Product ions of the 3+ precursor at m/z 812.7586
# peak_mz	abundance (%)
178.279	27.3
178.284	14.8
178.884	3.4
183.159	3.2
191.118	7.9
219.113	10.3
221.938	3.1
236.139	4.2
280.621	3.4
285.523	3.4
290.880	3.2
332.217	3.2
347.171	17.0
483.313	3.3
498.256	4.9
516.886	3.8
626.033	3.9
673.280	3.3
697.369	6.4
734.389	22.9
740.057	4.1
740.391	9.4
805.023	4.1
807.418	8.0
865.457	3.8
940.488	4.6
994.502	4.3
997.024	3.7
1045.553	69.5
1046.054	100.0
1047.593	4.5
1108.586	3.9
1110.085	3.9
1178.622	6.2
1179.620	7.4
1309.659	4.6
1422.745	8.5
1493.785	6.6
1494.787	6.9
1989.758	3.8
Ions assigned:
1046.054	y19(2+) iso1
1045.553	y19(2+)
347.171	b3
219.113	b2
740.391	y20(3+) iso1
1422.745	y12
191.118	a2
1179.620	y10 iso1
1494.787	y13 iso1
1493.785	y13
697.369	y19(3+)
1178.622	y10
498.256	PITDA internal
1309.659	y11
940.488	y17(2+)
994.502	y8
740.057	y20(3+)
865.457	y7
997.024	y18(2+)
Best match: FAQPITDAVALMAIEYAAHYIK
Estimated confidence: 0.90
Mods: none | Chemical formula: C114H174N26O31S | Calculated monoisotopic mass: 2435.2559 Da | Explained intensity: 68% | Bonds covered: 10 of 21 | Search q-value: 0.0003 | Source protein: Choline dehydrogenase (gbsB, P71017) | Location: 220-241 | Taxon: Bacillus subtilis | Precursor neutral mass: 2435.254 Da | Order not fixed by the main ion series: F1-A2, T6-V9, A13-I14, Y16-K22

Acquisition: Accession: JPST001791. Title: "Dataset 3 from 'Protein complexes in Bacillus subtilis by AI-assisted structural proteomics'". Source organism: Bacillus subtilis subsp. subtilis str. 168. Experimental condition: strain: 168; material: cells, soluble proteome; treatment: in-cell crosslinking with DSSO; extract: crosslinked peptides enriched by cation exchange and size exclusion chromatography. Digestion: trypsin. What were the spectra measured on? Orbitrap Fusion Lumos.